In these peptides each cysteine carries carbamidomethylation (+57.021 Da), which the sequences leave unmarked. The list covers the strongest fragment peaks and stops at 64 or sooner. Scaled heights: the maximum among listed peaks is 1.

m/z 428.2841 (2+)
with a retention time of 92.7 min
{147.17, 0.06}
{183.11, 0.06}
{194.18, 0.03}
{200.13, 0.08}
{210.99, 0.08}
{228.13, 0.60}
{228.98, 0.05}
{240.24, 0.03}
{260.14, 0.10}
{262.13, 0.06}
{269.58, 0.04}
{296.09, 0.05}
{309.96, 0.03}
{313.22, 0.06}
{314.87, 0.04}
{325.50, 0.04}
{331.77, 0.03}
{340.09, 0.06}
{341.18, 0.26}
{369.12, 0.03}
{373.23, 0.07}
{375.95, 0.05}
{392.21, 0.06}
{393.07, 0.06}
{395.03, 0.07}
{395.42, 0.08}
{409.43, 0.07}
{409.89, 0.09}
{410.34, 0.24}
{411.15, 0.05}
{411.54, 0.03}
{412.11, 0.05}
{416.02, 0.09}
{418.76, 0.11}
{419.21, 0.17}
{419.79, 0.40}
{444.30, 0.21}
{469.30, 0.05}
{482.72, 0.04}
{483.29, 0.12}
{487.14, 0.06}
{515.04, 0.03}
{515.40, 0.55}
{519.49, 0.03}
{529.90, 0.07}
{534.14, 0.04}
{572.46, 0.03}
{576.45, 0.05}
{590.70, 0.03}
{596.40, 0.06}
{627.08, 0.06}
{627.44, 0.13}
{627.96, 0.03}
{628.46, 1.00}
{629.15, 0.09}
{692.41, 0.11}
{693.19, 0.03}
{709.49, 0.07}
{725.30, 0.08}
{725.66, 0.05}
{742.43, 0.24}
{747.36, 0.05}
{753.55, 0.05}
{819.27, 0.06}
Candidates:
  LNLAALIK (confidence 0.99)
PTMs: none | Theoretical neutral mass: 854.5589 Da | Error: -6.2 ppm | Backbone bonds with an ion: 7 of 7 | From protein: AB hydrolase-1 domain-containing protein (AB1Y20_004391, A0AB34IW86) | Position in protein: 196-203 | Stretches of unproven order: none
Fragment assignments:
y1 147.17
a2 200.13
b2 228.13
y2 260.14
a3 313.22
b3 341.18
y3 373.23
precursor-H2O 2+ 419.21
y4 444.30
b5 483.29
y5 515.40
b6 596.40
y6 628.46
b7-NH3 692.41
b7 709.49
y7 742.43

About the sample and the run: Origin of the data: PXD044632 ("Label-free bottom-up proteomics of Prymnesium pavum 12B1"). Sample species: Prymnesium parvum. Experimental condition: strain: 12B1; material: lyophilized cell pellet; extract: tryptic peptides (urea/SDS lysate). The protein sample was treated with trypsin for digestion. Instrument: Orbitrap Fusion; fragmentation: CID. Fragment masses are of low resolution, good to about 0.5 m/z.